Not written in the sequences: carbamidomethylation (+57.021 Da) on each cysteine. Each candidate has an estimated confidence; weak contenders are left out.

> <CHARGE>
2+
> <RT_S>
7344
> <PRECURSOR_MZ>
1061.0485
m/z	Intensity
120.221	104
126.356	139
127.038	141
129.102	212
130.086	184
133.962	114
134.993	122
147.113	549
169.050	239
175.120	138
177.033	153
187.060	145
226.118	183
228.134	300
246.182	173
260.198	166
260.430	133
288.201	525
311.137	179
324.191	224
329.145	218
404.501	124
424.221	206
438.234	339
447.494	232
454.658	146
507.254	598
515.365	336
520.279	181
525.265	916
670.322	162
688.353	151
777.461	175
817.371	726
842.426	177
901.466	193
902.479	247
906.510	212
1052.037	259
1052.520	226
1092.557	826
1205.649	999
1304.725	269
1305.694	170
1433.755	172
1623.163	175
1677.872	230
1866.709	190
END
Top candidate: [Gln->pyro-Glu]-QVLNSYEVLGEEFDRLVK, probability 0.99
PTMs: cyclisation to pyroglutamate on the N-terminus
Backbone bonds with an ion: 12 of 17
Protein match: HAUS augmin-like complex subunit 4 (HAUS4, Q9H6D7)
Species: Homo sapiens
Precursor neutral mass: 2120.082 Da
Fragment annotation:
  129.10 y1-H2O
  130.09 y1-NH3
  147.11 y1
  228.13 LN internal
  246.18 y2
  324.19 b3
  438.23 b4
  507.25 b5-H2O
  515.37 y4
  525.27 b5
  670.32 b6-H2O
  777.46 y6
  817.37 b7
  842.43 y14(2+)
  906.51 y7
  1052.04 prec-H2O(2+)
  1052.52 prec-NH3(2+)
  1092.56 y9
  1205.65 y10
  1304.73 y11
  1433.76 y12

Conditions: Source organism: Homo sapiens. Recorded for this sample: strain: HEK293; material: cells; method: affinity purification LC-MS/MS, Q Exactive. Digestion enzyme: trypsin. MS2 fragmentation method: HCD.